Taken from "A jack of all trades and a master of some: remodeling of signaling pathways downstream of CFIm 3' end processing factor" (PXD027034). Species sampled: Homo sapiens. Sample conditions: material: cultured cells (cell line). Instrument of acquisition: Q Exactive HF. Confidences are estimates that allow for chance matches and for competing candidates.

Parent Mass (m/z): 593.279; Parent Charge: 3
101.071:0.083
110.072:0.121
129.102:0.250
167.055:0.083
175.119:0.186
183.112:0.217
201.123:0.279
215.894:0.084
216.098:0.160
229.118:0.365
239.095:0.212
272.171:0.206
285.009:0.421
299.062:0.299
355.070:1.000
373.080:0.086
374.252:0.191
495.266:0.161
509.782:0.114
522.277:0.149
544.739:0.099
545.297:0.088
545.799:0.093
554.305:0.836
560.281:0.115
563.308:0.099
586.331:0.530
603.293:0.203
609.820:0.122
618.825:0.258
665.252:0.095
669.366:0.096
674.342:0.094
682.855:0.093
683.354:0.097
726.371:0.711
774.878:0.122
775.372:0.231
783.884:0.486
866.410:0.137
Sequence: LDSQEPGRQT(ph)PDRKA - 99%
Share of listed intensity explained: 47%
Cleavages seen: 4 of 14
Protein match: Uncharacterized protein CXorf38 (CXorf38, Q8TB03)
Observed mass: 1776.815 Da
Assigned peaks: {"554.305": "y10-H3PO4 2+", "726.371": "y13-H3PO4 2+", "586.331": "y5", "783.884": "y14-H3PO4 2+", "229.118": "b2", "201.123": "a2", "618.825": "y11-H3PO4 2+", "603.293": "y10 2+", "374.252": "y3", "216.098": "internal SQ", "683.354": "y12-H3PO4 2+ 13C", "669.366": "y6-H3PO4", "682.855": "y12-H3PO4 2+", "101.071": "Imm-Q"}